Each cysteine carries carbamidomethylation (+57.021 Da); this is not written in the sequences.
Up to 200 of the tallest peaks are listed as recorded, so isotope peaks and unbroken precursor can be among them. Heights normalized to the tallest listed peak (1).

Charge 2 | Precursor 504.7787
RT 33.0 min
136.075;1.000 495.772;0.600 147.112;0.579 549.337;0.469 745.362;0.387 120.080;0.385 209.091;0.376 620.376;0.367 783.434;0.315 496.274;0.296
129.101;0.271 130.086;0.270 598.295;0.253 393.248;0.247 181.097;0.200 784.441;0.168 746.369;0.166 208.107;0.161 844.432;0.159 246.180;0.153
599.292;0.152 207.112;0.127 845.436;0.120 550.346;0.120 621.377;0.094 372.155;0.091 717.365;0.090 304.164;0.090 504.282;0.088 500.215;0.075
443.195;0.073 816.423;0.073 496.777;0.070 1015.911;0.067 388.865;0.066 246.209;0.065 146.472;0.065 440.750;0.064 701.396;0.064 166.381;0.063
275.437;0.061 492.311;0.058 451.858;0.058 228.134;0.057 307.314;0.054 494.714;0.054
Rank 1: QPYAGVFVK
Match confidence: very high
Modifications: none; Calculated mass: 1007.5440 Da; Precursor mass error: -1.2 ppm; Share of listed intensity explained: 85%; Source protein: Lon protease homolog, mitochondrial (lonp-1, O44952)
What each peak is:
136.08	immonium Y
495.77	prec-H2O(2+)
147.11	y1
549.34	y5
745.36	b7-H2O
120.08	immonium F
209.09	b2-NH3
620.38	y6
783.43	y7
496.27	prec-H2O(2+) iso1
129.10	y1-H2O
130.09	y1-NH3
598.30	b6-H2O
393.25	y3
784.44	y7 iso1
746.37	b7-H2O iso1
208.11	b2-H2O
844.43	b8-H2O
246.18	y2
845.44	b8-H2O iso1
550.35	y5 iso1
621.38	y6 iso1
372.16	b3-NH3
304.16	internal-GVF
500.22	b5-NH3
443.20	b4-NH3
496.78	prec-H2O(2+) iso2
440.75	y8(2+)
492.31	y4
228.13	internal-AGV

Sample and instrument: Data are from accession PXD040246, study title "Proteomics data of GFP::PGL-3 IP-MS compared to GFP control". Sample: Caenorhabditis elegans. Sample details: material: embryos; treatment: heat stress (26 °C); extract: GFP-Trap immunoprecipitation. Proteins were proteolysed with trypsin. Instrument: Orbitrap Exploris 480 (fragmentation by HCD).